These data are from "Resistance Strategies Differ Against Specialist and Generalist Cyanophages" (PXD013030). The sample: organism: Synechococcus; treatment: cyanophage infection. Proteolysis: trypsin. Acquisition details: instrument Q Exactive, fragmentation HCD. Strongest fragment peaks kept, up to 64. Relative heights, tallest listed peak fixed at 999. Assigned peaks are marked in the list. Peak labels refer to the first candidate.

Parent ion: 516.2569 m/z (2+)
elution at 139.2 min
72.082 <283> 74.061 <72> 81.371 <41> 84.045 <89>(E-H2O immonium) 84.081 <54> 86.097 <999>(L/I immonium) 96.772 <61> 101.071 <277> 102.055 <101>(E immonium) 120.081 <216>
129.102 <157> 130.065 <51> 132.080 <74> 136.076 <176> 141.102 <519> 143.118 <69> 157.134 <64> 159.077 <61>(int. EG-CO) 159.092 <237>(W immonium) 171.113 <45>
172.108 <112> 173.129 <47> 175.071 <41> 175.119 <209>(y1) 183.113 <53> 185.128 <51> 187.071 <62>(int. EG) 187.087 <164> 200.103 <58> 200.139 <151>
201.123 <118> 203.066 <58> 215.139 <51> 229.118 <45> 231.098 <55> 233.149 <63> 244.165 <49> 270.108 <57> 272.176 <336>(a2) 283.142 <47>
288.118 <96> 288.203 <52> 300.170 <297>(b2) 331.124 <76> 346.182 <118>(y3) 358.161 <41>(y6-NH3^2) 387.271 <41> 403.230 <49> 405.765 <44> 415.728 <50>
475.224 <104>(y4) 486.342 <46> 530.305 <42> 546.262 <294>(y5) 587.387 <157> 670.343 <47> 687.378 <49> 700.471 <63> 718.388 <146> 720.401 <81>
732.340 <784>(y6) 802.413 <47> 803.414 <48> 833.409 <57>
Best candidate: LWWAEGNR (0.98)
Modified residues: none; Monoisotopic mass: 1030.4985 Da; Precursor error: +0.8 ppm; Cleavages seen: 5 of 7; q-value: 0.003; Measured neutral mass: 1030.499 Da; Residues whose order the peaks leave open: L1-W2, G6-N7